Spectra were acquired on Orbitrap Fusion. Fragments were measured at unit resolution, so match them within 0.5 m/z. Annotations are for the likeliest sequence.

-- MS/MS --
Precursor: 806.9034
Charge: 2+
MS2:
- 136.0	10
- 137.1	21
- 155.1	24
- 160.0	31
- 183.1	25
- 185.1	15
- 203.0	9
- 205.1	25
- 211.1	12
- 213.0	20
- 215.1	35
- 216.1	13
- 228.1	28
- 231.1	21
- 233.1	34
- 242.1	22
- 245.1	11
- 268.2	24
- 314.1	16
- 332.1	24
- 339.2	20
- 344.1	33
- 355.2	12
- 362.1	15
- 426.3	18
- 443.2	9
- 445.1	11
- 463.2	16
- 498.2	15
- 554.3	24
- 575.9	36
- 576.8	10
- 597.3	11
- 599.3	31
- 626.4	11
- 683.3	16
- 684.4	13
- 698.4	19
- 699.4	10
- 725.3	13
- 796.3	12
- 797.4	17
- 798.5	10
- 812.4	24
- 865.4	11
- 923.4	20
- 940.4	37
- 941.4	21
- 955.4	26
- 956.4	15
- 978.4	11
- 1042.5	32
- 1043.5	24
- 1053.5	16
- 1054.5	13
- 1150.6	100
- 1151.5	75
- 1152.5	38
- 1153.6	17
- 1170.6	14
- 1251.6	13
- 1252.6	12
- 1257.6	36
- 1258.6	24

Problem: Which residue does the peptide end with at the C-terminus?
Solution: K, lysine.

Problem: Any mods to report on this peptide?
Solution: Yes, this peptide carries a heavy SILAC label on K14.

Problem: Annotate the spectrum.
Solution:
  137.1 y1-H2O
  155.1 y1
  205.1 a2
  215.1 b2-H2O
  233.1 b2
  268.2 y2
  344.1 b3-H2O
  355.2 y3
  362.1 b3
  426.3 y4
  445.1 b4-H2O
  463.2 b4
  554.3 y5
  575.9 y10 2+
  626.4 y11 2+
  683.3 y6
  812.4 y7
  923.4 y8-NH3
  940.4 y8
  941.4 y8 isotope
  1053.5 y9
  1150.6 y10
  1151.5 y10 isotope
  1251.6 y11
  1252.6 y11 isotope

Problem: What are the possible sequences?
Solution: MTETPIQEEQASIK(+8)
How sure: 0.99

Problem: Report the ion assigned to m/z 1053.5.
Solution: It is y9 at m/z 1053.5: the last 9 residues (IQEEQASIK), charge 1+.

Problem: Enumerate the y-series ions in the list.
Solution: y1, y2, y3, y4, y5, y6, y7, y8, y9, y10 and y11.

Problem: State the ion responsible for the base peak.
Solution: The m/z 1150.6 peak is y10, meaning the last 10 residues (PIQEEQASIK), charge 1+.